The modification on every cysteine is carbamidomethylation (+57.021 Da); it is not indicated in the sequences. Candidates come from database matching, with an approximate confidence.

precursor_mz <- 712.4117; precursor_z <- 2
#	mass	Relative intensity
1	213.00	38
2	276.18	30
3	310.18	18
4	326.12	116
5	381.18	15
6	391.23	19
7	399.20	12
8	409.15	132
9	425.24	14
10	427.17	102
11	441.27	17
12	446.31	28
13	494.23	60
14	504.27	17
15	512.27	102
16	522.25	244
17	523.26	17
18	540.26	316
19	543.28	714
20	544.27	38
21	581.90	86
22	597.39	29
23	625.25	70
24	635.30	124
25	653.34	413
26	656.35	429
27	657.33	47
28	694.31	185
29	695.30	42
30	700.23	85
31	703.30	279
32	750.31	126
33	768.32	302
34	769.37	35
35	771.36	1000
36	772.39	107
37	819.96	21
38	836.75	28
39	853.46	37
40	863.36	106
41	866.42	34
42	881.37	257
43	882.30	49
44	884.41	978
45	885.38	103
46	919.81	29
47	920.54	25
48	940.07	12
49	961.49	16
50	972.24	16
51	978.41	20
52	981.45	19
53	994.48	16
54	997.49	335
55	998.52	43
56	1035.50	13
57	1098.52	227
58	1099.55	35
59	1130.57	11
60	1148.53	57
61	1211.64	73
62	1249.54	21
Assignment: PDLTLIDLPGITR 50%; or PDLTIIDLPGITR 50%
Leucine and isoleucine cannot be told apart here.
Precursor neutral mass: 1422.809 Da
Peak assignments for the leading candidate: y7 at 771.36, y8 at 884.41, y5 at 543.28, y6 at 656.35, b6 at 653.34, y9 at 997.49, b5 at 540.26, b7 at 768.32, p-H2O 2+ at 703.30, b8 at 881.37, b5-H2O at 522.25, y10 at 1098.52, b4-H2O at 409.15, b7-H2O at 750.31, b6-H2O at 635.30, b3 at 326.12, y7 iso1 at 772.39, b8-H2O at 863.36, y8 iso1 at 885.38, b4 at 427.17, a5 at 512.27, y11 at 1211.64, b11 at 1148.53, b8 iso1 at 882.30, y6 iso1 at 657.33, y9 iso1 at 998.52, b2 at 213.00, y5 iso1 at 544.27, a8 at 853.46, y10 iso1 at 1099.55, b7 iso1 at 769.37, y8-H2O at 866.42, y2 at 276.18, y11-H2O 2+ at 597.39, y4 at 446.31, b12 at 1249.54, b5-H2O iso1 at 523.26, b10 at 1035.50, b11-H2O at 1130.57

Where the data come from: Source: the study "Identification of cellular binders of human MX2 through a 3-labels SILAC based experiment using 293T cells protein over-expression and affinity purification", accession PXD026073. Sample: Homo sapiens. Sample conditions: strain: 293T; material: cell lysate; extract: streptavidin affinity purification. Digestion of the proteins employed trypsin. Acquired on LTQ Orbitrap Velos. MS2 resolution: low (0.5 m/z tolerance).